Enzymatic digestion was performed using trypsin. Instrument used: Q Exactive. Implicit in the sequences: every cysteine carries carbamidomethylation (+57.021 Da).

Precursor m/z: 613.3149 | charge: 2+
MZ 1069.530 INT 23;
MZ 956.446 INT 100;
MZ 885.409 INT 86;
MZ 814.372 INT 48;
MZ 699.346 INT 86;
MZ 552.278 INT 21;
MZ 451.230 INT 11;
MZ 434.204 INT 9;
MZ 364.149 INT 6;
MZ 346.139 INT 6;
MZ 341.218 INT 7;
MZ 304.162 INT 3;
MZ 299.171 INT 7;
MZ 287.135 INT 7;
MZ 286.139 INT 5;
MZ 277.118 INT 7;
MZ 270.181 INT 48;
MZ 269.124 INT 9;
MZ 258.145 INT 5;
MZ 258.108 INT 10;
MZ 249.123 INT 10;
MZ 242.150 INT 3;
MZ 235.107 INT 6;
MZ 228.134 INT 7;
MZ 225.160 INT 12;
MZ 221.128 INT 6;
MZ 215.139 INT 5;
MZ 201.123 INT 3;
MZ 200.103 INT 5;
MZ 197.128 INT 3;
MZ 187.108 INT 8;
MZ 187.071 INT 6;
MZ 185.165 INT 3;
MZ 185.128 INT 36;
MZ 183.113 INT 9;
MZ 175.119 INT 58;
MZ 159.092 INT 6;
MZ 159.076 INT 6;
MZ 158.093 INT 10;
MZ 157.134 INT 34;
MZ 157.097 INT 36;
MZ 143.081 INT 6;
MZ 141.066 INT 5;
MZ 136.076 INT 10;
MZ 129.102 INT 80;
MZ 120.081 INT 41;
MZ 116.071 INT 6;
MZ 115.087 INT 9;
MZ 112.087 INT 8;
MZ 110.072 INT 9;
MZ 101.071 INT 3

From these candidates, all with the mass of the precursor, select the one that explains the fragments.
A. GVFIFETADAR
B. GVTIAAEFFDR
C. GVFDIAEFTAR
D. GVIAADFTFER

Best fit: D
Series b and y, matched ions: 4 for A, 4 for B, 4 for C and 12 for D.

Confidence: 0.99
Peak labels: 175.12 [y1+], 304.16 [y2+], 451.23 [y3+], 552.28 [y4+], 699.35 [y5+], 814.37 [y6+], 885.41 [y7+], 956.45 [y8+], 1069.53 [y9+], 157.10 [b2+], 270.18 [b3+], 341.22 [b4+], 158.09 [y1-NH3+], 287.14 [y2-NH3+], 434.20 [y3-NH3+], 129.10 [a2+], 115.09 [int. AA-CO], 143.08 [int. AA], 157.13 [int. IA-CO], 159.08 [int. AD-CO], 185.13 [int. IA], 187.07 [int. AD], 221.13 [int. FT-CO], 249.12 [int. FT], 258.11 [int. AAD], 277.12 [int. FE], 346.14 [int. DFT-H2O], 364.15 [int. DFT], 112.09 [imm. R-NH3], 120.08 [imm. F]